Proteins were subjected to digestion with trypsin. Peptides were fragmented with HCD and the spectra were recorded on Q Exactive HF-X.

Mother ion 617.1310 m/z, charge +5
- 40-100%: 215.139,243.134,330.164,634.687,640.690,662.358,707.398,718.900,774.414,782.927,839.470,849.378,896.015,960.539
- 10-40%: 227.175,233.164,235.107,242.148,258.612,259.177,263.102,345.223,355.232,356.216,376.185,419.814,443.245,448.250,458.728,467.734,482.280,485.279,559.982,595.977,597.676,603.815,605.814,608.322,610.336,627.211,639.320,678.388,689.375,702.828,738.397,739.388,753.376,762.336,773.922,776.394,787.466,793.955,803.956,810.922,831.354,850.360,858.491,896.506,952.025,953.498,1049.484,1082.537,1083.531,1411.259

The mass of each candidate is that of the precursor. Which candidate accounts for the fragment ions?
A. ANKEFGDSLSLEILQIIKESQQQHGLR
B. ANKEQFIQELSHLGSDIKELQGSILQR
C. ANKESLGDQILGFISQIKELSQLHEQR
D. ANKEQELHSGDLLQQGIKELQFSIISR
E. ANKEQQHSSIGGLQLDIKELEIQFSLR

Best fit: A
b and y ions that find a matching peak: 22 for A, 0 for B, 0 for C, 1 for D and 1 for E.

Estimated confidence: secure, 99%
Peaks accounted for: 345.223: y3; 482.280: y4; 610.336: y5; 738.397: y6; 953.498: y8; 1082.537: y9; 605.814: y10^2; 662.358: y11^2; 718.900: y12^2; 782.927: y13^2; 839.470: y14^2; 559.982: y14^3; 896.015: y15^2; 597.676: y15^3; 960.539: y16^2; 640.690: y16^3; 678.388: y17^3; 707.398: y18^3; 762.336: b7; 849.378: b8; 1049.484: b10; 739.388: b20^3; 773.922: y13-18^2; 774.414: y13-17^2; 952.025: y16-17^2; 831.354: b8-18; 215.139: LE-28 internal; 227.175: IL internal; 242.148: LQ internal; 243.134: LE internal; 330.164: SLE internal; 355.232: ILQ internal; 356.216: LEI internal; 443.245: LSLE internal; 1083.531: y9 isotope